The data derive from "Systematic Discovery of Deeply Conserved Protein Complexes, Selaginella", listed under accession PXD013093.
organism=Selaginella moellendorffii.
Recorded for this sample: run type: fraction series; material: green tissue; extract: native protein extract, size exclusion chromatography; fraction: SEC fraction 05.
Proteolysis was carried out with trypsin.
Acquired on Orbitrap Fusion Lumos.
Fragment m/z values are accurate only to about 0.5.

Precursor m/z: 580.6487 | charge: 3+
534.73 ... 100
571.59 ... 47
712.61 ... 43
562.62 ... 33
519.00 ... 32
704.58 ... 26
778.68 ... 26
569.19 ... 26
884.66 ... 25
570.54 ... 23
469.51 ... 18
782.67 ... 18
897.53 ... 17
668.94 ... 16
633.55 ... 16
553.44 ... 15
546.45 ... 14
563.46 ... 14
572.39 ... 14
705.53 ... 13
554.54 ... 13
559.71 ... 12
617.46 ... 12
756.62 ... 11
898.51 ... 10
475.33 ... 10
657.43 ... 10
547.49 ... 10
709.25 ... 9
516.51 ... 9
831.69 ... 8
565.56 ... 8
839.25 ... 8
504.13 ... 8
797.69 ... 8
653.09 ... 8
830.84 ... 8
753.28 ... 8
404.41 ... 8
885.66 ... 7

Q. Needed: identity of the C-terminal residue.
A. Lysine (K)

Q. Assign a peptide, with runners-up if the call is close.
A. EGHLASSLAAVSAAASVAK (99%)

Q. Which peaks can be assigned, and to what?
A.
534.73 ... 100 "?"
571.59 ... 47 "?"
712.61 ... 43 "b16++"
562.62 ... 33 "b12++"
519.00 ... 32 "b11++ or y17+++"
704.58 ... 26 "y8"
778.68 ... 26 "?"
569.19 ... 26 "?"
884.66 ... 25 "?"
570.54 ... 23 "?"
469.51 ... 18 "b10++"
782.67 ... 18 "?"
897.53 ... 17 "?"
668.94 ... 16 "b15++"
633.55 ... 16 "b14++"
553.44 ... 15 "?"
546.45 ... 14 "y6"
563.46 ... 14 "?"
572.39 ... 14 "?"
705.53 ... 13 "y8 13C"
554.54 ... 13 "?"
559.71 ... 12 "?"
617.46 ... 12 "y7"
756.62 ... 11 "?"
898.51 ... 10 "?"
475.33 ... 10 "y5"
657.43 ... 10 "?"
547.49 ... 10 "?"
709.25 ... 9 "y16++"
516.51 ... 9 "?"
831.69 ... 8 "?"
565.56 ... 8 "?"
839.25 ... 8 "?"
504.13 ... 8 "?"
797.69 ... 8 "?"
653.09 ... 8 "?"
830.84 ... 8 "?"
753.28 ... 8 "b17-H2O++"
404.41 ... 8 "y4"
885.66 ... 7 "?"

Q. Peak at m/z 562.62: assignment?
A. mz=562.62; ion=b12++; description=the first 12 residues (EGHLASSLAAVS), charge 2+